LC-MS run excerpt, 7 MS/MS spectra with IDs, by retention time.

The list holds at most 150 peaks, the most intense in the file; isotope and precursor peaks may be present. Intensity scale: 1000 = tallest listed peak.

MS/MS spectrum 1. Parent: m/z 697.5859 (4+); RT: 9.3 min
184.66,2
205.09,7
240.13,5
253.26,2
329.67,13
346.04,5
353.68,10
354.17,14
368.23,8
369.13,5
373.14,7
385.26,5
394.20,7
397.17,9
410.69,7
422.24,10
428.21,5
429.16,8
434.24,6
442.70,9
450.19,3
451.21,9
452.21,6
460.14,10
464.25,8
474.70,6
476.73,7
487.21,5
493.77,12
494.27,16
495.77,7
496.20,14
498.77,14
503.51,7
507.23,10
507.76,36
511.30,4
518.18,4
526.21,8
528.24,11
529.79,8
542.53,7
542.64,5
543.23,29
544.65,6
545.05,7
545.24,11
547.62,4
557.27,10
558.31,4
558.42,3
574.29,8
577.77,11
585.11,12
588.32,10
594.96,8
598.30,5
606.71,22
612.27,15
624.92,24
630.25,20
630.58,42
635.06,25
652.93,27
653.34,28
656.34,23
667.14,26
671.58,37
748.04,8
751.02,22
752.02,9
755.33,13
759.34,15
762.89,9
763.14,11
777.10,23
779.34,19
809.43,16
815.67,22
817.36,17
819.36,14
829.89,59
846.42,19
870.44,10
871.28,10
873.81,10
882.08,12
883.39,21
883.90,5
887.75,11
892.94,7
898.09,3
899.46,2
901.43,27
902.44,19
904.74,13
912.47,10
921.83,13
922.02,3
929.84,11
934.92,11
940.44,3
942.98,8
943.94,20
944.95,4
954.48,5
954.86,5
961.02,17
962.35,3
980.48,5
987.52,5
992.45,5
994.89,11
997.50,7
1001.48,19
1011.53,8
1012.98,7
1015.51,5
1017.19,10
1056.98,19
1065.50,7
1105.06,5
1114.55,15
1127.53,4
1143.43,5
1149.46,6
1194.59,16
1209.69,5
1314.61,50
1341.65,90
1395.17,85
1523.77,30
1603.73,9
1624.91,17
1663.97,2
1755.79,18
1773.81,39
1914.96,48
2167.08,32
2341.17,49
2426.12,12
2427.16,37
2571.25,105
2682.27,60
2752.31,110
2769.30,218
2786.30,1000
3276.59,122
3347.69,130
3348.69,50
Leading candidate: KQKGSEENLDETREQKEKSPPDQS, probability 90%
Source protein: Alpha-adducin (Add1, Q63028); Stretches of unproven order: K1-K3, G4-E6, E11-Q15, K16-K18, P20-Q23
Annotation: 1341.65 -> b_23^2 | 2682.27 -> b_23 | 829.89 -> y_14^2 | 1773.81 -> y_15 | 507.76 -> b_9^2 | 543.23 -> y_5 | 901.43 -> b_8 | 883.39 -> b_8-18 | 943.94 -> y_16^2 | 630.25 -> y_6 | 1056.98 -> y_18-17^2 | 902.44 -> b_8 M+1 | 1755.79 -> b_15-17 | 1114.55 -> b_19-17^2 | 612.27 -> y_6-18 | 498.77 -> b_9-18^2 | 329.67 -> b_6^2 | 934.92 -> y_16-18^2 | 442.70 -> b_8-17^2 | 451.21 -> b_8^2 | 526.21 -> y_5-17 | 429.16 -> y_4-17 | 368.23 -> b_3-17 | 394.20 -> b_7^2 | 1065.50 -> y_18^2 | 997.50 -> b_9-17 | 385.26 -> b_3 | 1015.51 -> y_9 | 240.13 -> b_2-17 | 992.45 -> y_17-17^2 | 511.30 -> b_5-18

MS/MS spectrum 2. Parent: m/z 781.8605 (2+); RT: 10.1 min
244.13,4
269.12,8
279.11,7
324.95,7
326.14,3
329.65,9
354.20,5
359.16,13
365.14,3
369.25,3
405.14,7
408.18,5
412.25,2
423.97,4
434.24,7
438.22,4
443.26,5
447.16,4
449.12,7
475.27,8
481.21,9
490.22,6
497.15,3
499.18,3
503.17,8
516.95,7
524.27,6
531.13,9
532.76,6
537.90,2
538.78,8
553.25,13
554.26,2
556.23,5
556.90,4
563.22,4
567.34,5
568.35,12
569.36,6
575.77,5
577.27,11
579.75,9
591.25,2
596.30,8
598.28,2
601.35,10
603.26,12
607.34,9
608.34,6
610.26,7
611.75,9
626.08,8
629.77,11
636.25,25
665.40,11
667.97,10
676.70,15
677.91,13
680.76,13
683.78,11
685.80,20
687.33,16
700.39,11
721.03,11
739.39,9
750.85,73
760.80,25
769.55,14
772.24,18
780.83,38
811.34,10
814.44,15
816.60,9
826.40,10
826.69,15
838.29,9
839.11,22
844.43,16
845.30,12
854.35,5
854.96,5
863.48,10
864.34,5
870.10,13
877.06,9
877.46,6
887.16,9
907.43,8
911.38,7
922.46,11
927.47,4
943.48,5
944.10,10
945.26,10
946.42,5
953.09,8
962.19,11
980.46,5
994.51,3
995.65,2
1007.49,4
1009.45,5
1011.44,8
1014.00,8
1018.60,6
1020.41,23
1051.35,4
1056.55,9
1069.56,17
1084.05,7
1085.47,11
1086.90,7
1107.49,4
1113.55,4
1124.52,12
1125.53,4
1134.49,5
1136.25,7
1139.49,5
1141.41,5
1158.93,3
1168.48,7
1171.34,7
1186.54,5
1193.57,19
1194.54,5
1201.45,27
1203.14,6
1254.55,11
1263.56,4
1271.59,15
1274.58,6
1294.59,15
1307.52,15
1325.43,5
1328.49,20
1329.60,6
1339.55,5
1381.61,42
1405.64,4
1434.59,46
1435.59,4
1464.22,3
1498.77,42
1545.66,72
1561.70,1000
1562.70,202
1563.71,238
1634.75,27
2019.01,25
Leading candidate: KPPDDKM[+15.9949]VHETSY, probability 90%
Source protein: Microtubule-associated protein 6 (Map6, Q63560); Stretches of unproven order: P2-D4, K6-V8
Annotation: 1563.71 -> parent M+1 | 1562.70 -> parent | 1434.59 -> y_12 | 1381.61 -> b_12 | 636.25 -> y_5 | 1193.57 -> b_10 | 1294.59 -> b_11 | 553.25 -> b_5 | 359.16 -> y_6-18^2 | 811.34 -> b_7-17 | 611.75 -> y_10-18^2 | 532.76 -> b_9^2 | 864.34 -> y_7-18 | 563.22 -> y_9^2 | 1435.59 -> y_12 M+1 | 438.22 -> b_4 | 499.18 -> y_4 | 554.26 -> b_5 M+1

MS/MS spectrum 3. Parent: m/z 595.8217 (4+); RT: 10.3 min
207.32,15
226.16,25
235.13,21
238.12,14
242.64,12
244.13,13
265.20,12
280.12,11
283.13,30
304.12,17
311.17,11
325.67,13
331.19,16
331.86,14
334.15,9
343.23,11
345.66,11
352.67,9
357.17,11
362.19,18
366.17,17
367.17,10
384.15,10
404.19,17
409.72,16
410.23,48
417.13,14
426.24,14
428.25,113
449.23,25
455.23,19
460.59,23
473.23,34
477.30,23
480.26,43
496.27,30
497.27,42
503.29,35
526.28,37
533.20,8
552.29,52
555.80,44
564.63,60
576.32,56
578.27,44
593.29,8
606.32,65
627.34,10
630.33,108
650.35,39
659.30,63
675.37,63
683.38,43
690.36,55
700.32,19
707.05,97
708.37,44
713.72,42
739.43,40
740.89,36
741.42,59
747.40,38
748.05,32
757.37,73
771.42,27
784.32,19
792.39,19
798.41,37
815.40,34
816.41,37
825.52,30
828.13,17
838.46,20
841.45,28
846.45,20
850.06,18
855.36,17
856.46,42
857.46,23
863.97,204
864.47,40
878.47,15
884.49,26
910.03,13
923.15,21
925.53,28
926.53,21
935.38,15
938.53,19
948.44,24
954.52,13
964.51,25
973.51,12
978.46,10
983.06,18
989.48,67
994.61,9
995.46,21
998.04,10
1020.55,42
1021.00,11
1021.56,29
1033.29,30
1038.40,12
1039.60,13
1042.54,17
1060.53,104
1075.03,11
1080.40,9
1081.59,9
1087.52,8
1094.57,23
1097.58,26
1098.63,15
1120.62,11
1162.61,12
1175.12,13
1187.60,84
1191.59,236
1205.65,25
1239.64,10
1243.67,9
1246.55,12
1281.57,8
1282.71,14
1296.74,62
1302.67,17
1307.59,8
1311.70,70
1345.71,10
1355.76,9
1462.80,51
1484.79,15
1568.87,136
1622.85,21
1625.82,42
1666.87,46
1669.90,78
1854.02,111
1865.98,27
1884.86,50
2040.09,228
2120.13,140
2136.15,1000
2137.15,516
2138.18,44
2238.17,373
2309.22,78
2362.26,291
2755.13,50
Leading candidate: AATPGQKGTSNATRIPAKTTPSPK, probability 99%
Stretches of unproven order: G5-K7, N11-A12, I15-A17, S22-K24
Annotation: 2238.17 -> y_22 | 2040.09 -> y_20 | 863.97 -> y_17^2 | 2120.13 -> b_22-17 | 1568.87 -> y_15 | 428.25 -> y_4 | 630.33 -> y_6 | 1060.53 -> b_22-17^2 | 1669.90 -> y_16 | 2309.22 -> y_23 | 1296.74 -> y_12 | 741.42 -> y_14^2 | 576.32 -> y_17^3 | 410.23 -> y_4-18 | 1020.55 -> y_20^2 | 864.47 -> y_17^2 M+1 | 283.13 -> int(PGQ) | 1622.85 -> b_17 | 995.46 -> b_11-18 | 983.06 -> y_19-18^2 | 331.19 -> y_3 | 244.13 -> b_3 | 1039.60 -> y_10 | 593.29 -> b_13^2

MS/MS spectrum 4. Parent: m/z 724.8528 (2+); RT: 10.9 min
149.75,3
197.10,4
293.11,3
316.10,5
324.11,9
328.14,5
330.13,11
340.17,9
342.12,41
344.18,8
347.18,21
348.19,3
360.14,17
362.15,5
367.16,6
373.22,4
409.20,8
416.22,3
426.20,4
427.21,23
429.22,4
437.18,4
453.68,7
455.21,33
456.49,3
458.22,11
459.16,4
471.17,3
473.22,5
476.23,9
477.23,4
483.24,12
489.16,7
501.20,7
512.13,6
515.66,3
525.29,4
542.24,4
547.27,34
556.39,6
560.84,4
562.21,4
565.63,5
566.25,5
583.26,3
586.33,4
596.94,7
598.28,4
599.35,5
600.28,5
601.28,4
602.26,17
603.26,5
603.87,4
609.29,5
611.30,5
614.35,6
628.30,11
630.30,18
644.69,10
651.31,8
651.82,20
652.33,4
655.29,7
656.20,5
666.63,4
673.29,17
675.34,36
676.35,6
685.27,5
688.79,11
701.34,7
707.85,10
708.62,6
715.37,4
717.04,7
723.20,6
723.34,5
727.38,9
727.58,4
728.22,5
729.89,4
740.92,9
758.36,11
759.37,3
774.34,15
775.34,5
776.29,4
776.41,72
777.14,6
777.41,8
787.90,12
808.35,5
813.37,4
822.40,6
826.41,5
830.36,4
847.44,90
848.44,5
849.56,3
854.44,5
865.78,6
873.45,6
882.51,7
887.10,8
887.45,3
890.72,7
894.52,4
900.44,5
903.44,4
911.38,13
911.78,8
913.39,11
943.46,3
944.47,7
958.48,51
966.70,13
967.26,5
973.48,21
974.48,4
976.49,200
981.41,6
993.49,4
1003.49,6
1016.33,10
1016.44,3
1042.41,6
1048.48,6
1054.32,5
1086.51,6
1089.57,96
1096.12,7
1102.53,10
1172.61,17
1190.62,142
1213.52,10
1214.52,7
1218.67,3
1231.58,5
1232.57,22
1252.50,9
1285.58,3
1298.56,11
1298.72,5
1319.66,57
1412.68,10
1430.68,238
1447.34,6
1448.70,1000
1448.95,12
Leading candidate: EETIEATKAEEAK, probability 99%
Source protein: Neurofilament light polypeptide (Nefl, P19527); Stretches of unproven order: none
Annotation: 1448.70 -> parent | 976.49 -> y_9 | 1190.62 -> y_11 | 1089.57 -> y_10 | 847.44 -> y_8 | 776.41 -> y_7 | 1319.66 -> y_12 | 958.48 -> y_9-18 | 342.12 -> b_3-18 | 675.34 -> y_6 | 547.27 -> y_5 | 455.21 -> b_4-18 | 973.48 -> b_9 | 347.18 -> y_3 | 651.82 -> b_12^2 | 1172.61 -> y_11-18 | 360.14 -> b_3 | 673.29 -> b_6 | 602.26 -> b_5 | 774.34 -> b_7 | 330.13 -> int(AEE) | 458.22 -> y_4-18 | 1213.52 -> b_11-18 | 1102.53 -> b_10 | 476.23 -> y_4 | 777.41 -> y_7 M+1 | 344.18 -> int(ETI) | 651.31 -> y_12-18^2 | 655.29 -> b_6-18 | 1214.52 -> b_11-18 M+1 | 676.35 -> y_6 M+1 | 473.22 -> b_4 | 1231.58 -> b_11 | 775.34 -> b_7 M+1 | 603.26 -> b_5 M+1 | 848.44 -> y_8 M+1 | 477.23 -> y_4 M+1 | 974.48 -> b_9 M+1 | 652.33 -> b_12^2 M+1 | 348.19 -> y_3 M+1 | 1285.58 -> b_12-17

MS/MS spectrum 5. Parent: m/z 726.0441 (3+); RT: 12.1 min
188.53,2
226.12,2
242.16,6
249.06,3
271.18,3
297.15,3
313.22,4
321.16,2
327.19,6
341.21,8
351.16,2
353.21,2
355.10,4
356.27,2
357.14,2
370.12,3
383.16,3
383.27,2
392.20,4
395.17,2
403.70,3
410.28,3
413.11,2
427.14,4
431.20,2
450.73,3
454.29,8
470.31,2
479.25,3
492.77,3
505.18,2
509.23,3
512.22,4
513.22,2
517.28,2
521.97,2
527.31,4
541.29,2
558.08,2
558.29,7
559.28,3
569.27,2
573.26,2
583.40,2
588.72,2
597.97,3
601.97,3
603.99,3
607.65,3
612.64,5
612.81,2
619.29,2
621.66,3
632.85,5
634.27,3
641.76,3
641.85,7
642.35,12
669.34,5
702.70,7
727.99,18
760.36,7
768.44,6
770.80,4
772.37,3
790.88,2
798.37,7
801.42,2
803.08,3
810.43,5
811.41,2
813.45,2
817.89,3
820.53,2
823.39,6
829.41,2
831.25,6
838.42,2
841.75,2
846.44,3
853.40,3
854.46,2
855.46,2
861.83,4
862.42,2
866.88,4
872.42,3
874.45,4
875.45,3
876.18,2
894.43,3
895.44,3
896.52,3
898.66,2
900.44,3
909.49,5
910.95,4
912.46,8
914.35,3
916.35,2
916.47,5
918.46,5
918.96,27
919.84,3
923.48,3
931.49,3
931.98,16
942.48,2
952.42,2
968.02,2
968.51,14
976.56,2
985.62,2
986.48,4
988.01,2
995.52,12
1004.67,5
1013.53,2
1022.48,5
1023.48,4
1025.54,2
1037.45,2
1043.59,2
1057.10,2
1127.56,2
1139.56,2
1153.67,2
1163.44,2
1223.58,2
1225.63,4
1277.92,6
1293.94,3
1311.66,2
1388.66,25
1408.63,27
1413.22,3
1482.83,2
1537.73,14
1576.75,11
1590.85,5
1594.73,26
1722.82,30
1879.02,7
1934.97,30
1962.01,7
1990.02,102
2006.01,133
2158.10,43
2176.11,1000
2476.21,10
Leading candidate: AVAVLKGEQEKEAQHKDQPA, probability 90%
Source protein: Microtubule-associated protein 2 (Map2, P15146); Stretches of unproven order: A1-V2, E8-Q9, K11-E12, Q14-H15, K16-D17, P19-A20
Annotation: 2176.11 -> parent | 2006.01 -> y_18 | 1990.02 -> b_18 | 1722.82 -> y_15 | 1934.97 -> y_17 | 1594.73 -> y_14 | 1537.73 -> y_13 | 995.52 -> b_18^2 | 341.21 -> b_4 | 454.29 -> b_5 | 558.29 -> y_5 | 1962.01 -> a_18 | 641.85 -> b_12^2 | 760.36 -> y_13-18^2 | 823.39 -> y_7 | 632.85 -> b_12-18^2 | 918.46 -> y_16^2 | 669.34 -> y_18^3 | 313.22 -> a_4 | 297.15 -> y_3-18 | 894.43 -> y_8 | 931.49 -> b_17^2 | 896.52 -> b_9 | 895.44 -> y_8 M+1 | 853.40 -> y_15-17^2 | 1025.54 -> b_10 | 801.42 -> b_15-17^2

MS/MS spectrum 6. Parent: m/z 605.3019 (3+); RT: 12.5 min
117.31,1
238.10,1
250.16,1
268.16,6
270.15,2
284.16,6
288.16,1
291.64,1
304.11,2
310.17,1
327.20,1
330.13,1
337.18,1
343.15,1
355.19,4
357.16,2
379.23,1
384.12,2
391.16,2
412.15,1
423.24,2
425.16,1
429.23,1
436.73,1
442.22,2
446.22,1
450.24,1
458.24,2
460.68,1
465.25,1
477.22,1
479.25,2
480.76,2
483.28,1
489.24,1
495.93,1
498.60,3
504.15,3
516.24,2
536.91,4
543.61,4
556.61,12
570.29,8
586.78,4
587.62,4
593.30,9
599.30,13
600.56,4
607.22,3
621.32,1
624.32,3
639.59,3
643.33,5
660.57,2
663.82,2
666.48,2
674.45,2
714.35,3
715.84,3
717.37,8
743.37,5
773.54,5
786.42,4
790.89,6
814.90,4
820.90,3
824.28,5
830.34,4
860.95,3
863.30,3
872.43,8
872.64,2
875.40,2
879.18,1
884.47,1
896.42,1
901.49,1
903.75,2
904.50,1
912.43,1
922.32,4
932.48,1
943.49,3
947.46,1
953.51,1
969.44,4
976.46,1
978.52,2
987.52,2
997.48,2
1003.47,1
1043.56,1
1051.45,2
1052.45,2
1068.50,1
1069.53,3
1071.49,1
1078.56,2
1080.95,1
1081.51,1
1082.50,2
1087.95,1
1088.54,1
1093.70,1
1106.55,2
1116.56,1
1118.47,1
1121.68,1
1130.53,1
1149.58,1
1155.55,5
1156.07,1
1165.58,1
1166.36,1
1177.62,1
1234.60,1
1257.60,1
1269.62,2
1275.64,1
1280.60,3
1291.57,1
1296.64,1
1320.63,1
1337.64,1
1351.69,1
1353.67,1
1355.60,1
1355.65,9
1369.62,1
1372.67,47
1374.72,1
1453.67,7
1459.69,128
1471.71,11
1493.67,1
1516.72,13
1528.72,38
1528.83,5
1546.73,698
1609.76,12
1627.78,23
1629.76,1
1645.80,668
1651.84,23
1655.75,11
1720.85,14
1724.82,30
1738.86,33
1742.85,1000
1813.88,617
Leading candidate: APVSSSLSVRRSYSSSSG, probability 90%
Source protein: Neurofilament light polypeptide (Nefl, P19527); Stretches of unproven order: S8-S17
Annotation: 1742.85 -> y_17 | 1546.73 -> y_15 | 1645.80 -> y_16 | 1813.88 -> parent | 1459.69 -> y_14 | 1372.67 -> y_13 | 1528.72 -> y_15-18 | 1738.86 -> b_17 | 1627.78 -> y_16-18 | 1720.85 -> b_17-18 | 599.30 -> parent-18^3 | 1355.65 -> y_13-17 | 268.16 -> b_3 | 284.16 -> int(PVS) | 643.33 -> y_12^2 | 814.90 -> y_16-17^2 | 586.78 -> y_11^2 | 624.32 -> b_7-18 | 516.24 -> y_15^3 | 270.15 -> int(SSL-18) | 442.22 -> b_5 | 425.16 -> int(SYSS) | 288.16 -> int(SSL) | 1068.50 -> y_10-17 | 337.18 -> b_4-18

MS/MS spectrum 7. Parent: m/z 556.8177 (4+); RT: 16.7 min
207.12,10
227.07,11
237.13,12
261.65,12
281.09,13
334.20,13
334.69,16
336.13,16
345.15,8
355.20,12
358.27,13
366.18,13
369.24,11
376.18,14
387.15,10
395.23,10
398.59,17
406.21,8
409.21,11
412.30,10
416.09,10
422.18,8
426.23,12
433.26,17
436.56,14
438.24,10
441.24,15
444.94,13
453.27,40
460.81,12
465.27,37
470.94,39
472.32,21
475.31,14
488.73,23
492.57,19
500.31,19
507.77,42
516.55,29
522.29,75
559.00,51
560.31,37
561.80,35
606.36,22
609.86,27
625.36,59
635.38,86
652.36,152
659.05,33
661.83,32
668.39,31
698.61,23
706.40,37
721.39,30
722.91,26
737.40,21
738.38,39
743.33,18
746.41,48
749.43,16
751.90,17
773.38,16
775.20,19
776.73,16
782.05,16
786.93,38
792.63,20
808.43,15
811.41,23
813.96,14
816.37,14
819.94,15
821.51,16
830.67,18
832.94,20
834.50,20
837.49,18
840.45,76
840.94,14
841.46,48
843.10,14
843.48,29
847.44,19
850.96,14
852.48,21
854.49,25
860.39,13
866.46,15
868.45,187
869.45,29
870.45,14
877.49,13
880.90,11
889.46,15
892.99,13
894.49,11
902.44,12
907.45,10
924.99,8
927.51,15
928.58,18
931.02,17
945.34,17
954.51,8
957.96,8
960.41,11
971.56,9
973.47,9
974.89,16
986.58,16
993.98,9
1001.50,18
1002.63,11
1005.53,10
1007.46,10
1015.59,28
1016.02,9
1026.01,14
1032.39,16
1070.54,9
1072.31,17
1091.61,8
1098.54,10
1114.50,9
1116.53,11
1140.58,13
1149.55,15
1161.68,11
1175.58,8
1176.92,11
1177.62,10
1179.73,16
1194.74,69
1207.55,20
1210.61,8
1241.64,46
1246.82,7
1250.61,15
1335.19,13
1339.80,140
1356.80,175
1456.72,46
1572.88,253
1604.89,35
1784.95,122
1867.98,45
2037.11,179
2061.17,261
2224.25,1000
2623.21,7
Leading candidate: AVLRPDSEPRARLGALLARY, probability 90%
Source protein: Cholecystokinin (Cck, P01355); Stretches of unproven order: A1-R4, P5-D6, S7-E8, P9-G14, A18-Y20
Annotation: 2224.25 -> parent | 1572.88 -> y_14 | 868.45 -> b_8 | 2037.11 -> y_18-17 | 1356.80 -> y_12 | 652.36 -> b_6 | 1339.80 -> y_12-17 | 1784.95 -> y_16 | 635.38 -> y_5 | 840.45 -> a_8 | 522.29 -> y_4 | 746.41 -> y_7-17 | 841.46 -> a_8 M+1 | 786.93 -> y_14^2 | 706.40 -> y_6 | 721.39 -> b_7-18 | 843.48 -> b_16-17^2 | 869.45 -> b_8 M+1 | 1015.59 -> y_9-17 | 722.91 -> b_13-17^2 | 870.45 -> b_8 M+2 | 892.99 -> y_16^2 | 261.65 -> y_4^2 | 409.21 -> y_3 | 369.24 -> int(ALLA) | 1175.58 -> b_11-17

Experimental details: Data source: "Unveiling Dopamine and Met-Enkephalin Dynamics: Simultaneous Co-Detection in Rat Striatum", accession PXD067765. The sample comes from Rattus norvegicus. The sample: material: striatal slice releasate; extract: C18 microbead capture. No enzymatic digestion preceded the measurement of these peptides. For these measurements the instrument was timsTOF Pro 2.